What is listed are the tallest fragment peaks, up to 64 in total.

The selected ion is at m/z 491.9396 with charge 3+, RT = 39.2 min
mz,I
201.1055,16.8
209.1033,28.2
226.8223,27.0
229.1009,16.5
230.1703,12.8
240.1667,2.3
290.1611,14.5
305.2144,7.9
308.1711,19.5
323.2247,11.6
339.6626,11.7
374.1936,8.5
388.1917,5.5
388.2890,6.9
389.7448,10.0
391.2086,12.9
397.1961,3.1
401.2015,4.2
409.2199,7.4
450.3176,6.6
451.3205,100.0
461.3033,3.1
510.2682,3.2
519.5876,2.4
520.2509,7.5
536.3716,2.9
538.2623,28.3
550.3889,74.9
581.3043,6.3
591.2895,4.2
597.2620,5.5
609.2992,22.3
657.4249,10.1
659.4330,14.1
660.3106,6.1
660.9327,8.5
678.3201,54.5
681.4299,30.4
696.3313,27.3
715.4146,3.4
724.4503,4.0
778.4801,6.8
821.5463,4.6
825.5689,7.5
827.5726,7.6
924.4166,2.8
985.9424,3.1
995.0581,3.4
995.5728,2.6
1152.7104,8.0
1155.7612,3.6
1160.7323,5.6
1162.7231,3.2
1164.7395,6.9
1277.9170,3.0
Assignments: {"y1": 451.3205, "y2": 550.3889, "y3": 681.4299, "y4": 778.4801, "y4^2": 389.7448, "b2": 209.1033, "b3": 308.1711, "b4": 409.2199, "b5": 538.2623, "b6": 609.2992, "b7": 696.3313, "b8^2": 397.1961, "b9": 924.4166, "b3-H2O": 290.1611, "b4-H2O": 391.2086, "b5-H2O": 520.2509, "b6-H2O": 591.2895, "b7-H2O": 678.3201, "b7-H2O^2": 339.6626, "b8-H2O^2": 388.1917, "a5": 510.2682, "a6": 581.3043, "PM-CO internal": 201.1055, "PM internal": 229.1009, "AVTE internal": 401.2015, "tag ion": 305.2144}
Best hit: HAVTEASPMVK[TMTpro]
Assignment confidence: 99%
PTMs: a TMTpro tag on K11 | Chemical formula: C58[13C]7H109N15[15N]2O19S | Error: -0.8 ppm | Bond coverage: 9 of 10 | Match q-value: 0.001 | Observed mass: 1472.797 Da | Stretches of unproven order: H1-A2

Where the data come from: The peptides come from proteins digested with trypsin. Spectra were acquired on Orbitrap Fusion Lumos.